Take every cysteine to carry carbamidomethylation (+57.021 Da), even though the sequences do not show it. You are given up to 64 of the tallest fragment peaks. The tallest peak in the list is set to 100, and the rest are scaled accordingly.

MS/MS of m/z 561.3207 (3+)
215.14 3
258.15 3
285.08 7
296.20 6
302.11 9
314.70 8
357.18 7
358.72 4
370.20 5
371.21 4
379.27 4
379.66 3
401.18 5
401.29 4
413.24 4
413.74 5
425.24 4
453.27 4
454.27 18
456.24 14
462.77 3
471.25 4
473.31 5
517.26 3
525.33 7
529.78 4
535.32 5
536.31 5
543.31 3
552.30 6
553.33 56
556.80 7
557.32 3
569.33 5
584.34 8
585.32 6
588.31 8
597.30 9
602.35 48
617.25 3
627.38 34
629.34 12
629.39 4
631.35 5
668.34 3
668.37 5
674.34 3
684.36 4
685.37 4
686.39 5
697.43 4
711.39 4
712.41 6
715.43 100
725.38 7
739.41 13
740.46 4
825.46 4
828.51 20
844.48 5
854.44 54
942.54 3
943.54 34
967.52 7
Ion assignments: 715.43 is y(6); 553.33 is b(5); 854.44 is b(7); 602.35 is y(5); 943.54 is y(8); 828.51 is y(7); 454.27 is b(4); 456.24 is int. LENV; 739.41 is b(6); 302.11 is int. WD; 597.30 is int. PVVWD; 584.34 is y(5)-H2O; 967.52 is b(8); 357.18 is int. LEN; 556.80 is y(9)-NH3++; 296.20 is int. PVV; 585.32 is y(5)-NH3; 473.31 is y(4); 536.31 is b(5)-NH3; 370.20 is b(6)++; 535.32 is b(5)-H2O; 401.18 is int. VWD; 425.24 is int. EPVV; 471.25 is int. DILE; 697.43 is y(6)-H2O; 258.15 is b(2)
Top hit: KEPVVWDILENVIK
Conf.: very strong, 99%
Modified residues: none; Molecular formula: C79H128N18O22; Theoretical neutral mass: 1680.9451 Da; Explained intensity: 69%; Bond coverage: 8 of 13; Stretches of unproven order: K1-E2, P3-V4, N11-K14

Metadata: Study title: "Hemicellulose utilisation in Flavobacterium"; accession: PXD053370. Taxon: Flavobacterium sp. F52. Experimental condition: strain: DSM2064 (UW101); material: whole cells; medium: minimal A medium with xyloglucan. Proteins were digested with trypsin. Measurements were performed with Orbitrap Fusion as the instrument.